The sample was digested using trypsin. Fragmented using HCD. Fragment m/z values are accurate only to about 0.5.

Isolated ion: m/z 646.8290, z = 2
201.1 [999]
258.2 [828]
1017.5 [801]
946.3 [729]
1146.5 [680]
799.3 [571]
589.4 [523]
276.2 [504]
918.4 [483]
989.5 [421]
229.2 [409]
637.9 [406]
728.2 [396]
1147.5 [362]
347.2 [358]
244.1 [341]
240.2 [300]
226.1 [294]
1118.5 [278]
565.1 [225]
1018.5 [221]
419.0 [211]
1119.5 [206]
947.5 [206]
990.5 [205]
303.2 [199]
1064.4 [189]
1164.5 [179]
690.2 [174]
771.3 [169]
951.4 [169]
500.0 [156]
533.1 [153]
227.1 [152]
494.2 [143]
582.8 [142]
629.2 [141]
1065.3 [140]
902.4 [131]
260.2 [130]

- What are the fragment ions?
  y2: 276.2
y3: 347.2
y4: 494.2
y5: 565.1
y7(2+): 419.0
y8: 951.4
y9: 1064.4
y9(2+): 533.1
y10(2+): 589.4
b2: 229.2
b6: 728.2
b7: 799.3
b8: 946.3
b9: 1017.5
b10: 1146.5
a2: 201.1
a7: 771.3
a10: 1118.5
precursor-18(2+): 637.9
b8 iso1: 947.5
b9 iso1: 1018.5
y9 iso1: 1065.3
b10 iso1: 1147.5

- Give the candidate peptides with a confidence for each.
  {"DLLDRDAFAEK": "99%"}

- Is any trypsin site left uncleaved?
  1, on the C-terminal side of R5.

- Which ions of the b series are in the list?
  b2, b6, b7, b8, b9 and b10.

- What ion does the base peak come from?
  The peak at m/z 201.1 is a2: the first 2 residues (DL), charge 1+, minus CO.